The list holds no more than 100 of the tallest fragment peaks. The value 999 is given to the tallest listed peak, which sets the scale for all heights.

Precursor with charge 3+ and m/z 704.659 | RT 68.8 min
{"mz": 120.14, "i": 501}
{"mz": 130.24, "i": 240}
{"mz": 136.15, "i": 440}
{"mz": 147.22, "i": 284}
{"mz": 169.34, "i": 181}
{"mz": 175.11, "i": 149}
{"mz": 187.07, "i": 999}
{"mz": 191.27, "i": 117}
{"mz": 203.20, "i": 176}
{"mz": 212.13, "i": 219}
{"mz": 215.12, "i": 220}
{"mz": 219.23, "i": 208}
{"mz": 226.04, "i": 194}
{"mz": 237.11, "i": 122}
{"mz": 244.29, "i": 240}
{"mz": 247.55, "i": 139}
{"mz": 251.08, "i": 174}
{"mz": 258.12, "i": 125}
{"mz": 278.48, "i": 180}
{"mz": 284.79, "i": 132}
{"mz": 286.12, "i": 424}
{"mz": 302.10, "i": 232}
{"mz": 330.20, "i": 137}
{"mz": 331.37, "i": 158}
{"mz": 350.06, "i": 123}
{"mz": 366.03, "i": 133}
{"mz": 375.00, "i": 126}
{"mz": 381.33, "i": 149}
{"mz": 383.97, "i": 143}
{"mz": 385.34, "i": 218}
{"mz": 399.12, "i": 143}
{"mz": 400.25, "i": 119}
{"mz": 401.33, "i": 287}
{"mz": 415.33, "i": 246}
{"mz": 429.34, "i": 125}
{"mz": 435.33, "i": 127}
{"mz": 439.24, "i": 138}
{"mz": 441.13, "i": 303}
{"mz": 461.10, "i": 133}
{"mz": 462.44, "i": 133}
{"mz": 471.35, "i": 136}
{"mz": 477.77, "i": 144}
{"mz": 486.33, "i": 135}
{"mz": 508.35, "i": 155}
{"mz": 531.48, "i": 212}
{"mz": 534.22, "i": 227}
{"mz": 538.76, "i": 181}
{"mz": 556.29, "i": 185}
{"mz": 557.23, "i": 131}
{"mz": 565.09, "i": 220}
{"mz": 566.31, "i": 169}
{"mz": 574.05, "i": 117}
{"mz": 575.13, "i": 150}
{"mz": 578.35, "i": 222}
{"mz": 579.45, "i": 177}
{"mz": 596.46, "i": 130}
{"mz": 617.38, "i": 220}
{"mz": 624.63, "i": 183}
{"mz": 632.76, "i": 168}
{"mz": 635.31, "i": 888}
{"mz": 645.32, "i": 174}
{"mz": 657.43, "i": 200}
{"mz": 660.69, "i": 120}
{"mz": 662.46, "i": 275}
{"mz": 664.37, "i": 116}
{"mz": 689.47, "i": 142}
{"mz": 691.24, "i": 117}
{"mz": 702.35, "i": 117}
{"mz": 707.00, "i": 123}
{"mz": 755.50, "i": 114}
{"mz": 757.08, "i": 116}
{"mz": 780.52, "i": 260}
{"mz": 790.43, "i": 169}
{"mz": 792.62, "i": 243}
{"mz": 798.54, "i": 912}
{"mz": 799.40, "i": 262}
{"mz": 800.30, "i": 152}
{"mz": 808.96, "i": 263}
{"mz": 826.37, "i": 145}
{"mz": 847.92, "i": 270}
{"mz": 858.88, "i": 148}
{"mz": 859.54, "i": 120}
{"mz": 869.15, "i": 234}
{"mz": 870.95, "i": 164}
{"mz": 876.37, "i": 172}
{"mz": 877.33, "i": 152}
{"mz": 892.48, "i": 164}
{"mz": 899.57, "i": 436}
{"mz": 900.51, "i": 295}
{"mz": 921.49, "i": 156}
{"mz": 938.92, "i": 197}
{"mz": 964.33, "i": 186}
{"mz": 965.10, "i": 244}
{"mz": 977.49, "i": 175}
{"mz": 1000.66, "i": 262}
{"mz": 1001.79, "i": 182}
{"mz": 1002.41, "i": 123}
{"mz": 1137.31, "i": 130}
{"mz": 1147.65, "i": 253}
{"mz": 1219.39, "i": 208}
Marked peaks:
y1	147.22
y5	578.35
y6	635.31
y7	798.54
y8	899.57
y9	1000.66
y10	1147.65
y12 2+	660.69
b2	187.07
b3	286.12
b4	401.33
imm F	120.14
imm Y	136.15
y7 13C	799.40
y8 13C	900.51
y9 13C	1001.79
Candidate: ADVDYGTATAFTTYGTC(+57.02)GIK
How sure: 99%
Modified residues: carbamidomethylation on C17
Monoisotopic mass: 2110.9517 Da
Protein: Small ribosomal subunit protein uS3 (rpsC, A0A1S1P4Z3)
Protein positions: 180-199
Observed mass: 2110.955 Da

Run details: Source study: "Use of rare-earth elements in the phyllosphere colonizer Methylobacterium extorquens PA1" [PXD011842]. Taxon: Methylorubrum extorquens PA1. Recorded for this sample: strain: PA1; material: bacterial cells. The digest was prepared with trypsin. The peptide ions were fragmented by HCD; the mass spectrometer was Orbitrap Fusion. Fragment tolerance: 0.5 m/z.